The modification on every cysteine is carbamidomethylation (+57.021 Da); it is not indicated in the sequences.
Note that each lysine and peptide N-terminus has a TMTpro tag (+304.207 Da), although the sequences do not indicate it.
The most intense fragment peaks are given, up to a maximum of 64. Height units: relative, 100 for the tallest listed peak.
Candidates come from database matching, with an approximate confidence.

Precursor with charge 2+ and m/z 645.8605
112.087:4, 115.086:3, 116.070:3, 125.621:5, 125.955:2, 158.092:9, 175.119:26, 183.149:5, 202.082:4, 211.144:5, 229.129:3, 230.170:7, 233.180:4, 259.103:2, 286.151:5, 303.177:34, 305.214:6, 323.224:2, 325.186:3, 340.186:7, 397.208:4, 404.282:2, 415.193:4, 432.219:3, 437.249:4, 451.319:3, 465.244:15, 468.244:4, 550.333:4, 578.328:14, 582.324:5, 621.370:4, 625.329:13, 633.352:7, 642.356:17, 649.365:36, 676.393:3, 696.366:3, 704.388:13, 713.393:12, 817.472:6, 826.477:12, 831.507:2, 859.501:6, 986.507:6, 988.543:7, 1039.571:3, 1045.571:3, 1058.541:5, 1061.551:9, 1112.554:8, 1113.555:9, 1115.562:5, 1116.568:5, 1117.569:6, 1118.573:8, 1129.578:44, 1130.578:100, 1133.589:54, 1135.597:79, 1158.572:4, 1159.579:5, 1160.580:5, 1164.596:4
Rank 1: CLAPLEGAR
Conf.: 0.99
Monoisotopic mass: 1289.7086 Da; Precursor error: -1.7 ppm; Explained intensity: 37%; Backbone bonds with an ion: 7 of 8; From protein: Alpha-1B-glycoprotein (A1BG, P04217); Taxon: Homo sapiens; Observed mass: 1289.706 Da; Order taken from the database: P4-L5
Peak assignments: y1 = 175.119 | y3 = 303.177 | y4 = 432.219 | y6 = 642.356 | y7 = 713.393 | y8 = 826.477 | b1 = 465.244 | b2 = 578.328 | b3 = 649.365 | b5 = 859.501 | b6 = 988.543 | b7 = 1045.571 | y1-NH3 = 158.092 | y2-NH3 = 229.129 | y3-NH3 = 286.151 | y4-NH3 = 415.193 | y6-NH3 = 625.329 | y7-NH3 = 696.366 | a1 = 437.249 | a2 = 550.333 | a3 = 621.370 | a5 = 831.507 | internal-PLE = 340.186 | internal-PLEG = 397.208 | internal-PLEGA = 468.244 | R-NH3 immonium = 112.087 | whole tag = 305.214

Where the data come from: Taxonomy: Homo sapiens. Enzymatic digestion was performed using trypsin. Acquisition details: instrument Orbitrap Exploris 480, fragmentation HCD.